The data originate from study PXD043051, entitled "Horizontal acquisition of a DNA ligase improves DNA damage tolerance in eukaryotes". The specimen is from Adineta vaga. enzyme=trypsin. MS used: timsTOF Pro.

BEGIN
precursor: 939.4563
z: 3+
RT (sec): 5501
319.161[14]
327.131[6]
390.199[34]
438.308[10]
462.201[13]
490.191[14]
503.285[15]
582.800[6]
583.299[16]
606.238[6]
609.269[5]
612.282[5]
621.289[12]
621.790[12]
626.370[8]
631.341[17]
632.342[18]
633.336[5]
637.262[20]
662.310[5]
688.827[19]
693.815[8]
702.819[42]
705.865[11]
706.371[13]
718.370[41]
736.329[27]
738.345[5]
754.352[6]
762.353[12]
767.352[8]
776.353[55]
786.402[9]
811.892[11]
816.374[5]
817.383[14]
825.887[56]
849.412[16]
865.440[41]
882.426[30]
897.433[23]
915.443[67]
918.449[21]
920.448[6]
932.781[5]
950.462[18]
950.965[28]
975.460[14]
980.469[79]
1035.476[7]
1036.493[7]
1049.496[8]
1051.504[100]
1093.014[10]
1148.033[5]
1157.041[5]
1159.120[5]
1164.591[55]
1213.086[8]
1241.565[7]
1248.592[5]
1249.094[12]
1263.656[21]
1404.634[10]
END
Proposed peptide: EC(cam)GM(ox)KPVVPDGGYFVLADFSQIAGDK
Confidence in the match: strong, 90%
Next best: none
Matched intensity: 45%
Backbone bonds with an ion: 12 of 25
Neutral mass: 2815.347 Da
Order not shown by the fragments: E1-V8, P9-Y13, G24-K26
Annotation:
| m/z | ion |
|---|---|
| 1051.504 | y10 |
| 980.469 | y9 |
| 1164.591 | y11 |
| 718.370 | y7 |
| 865.440 | y8 |
| 390.199 | y4 |
| 950.965 | y18^2+ isotope |
| 1263.656 | y12 |
| 637.262 | int(PDGGYF) |
| 950.462 | y18^2+ |
| 631.341 | y6 |
| 503.285 | y5 |
| 319.161 | y3 |
| 490.191 | int(PDGGY) |
| 706.371 | y13^2+ isotope |
| 705.865 | y13^2+ |
| 582.800 | y11^2+ |
| 327.131 | int(PDGG) |
| 754.352 | b7-CH4SO |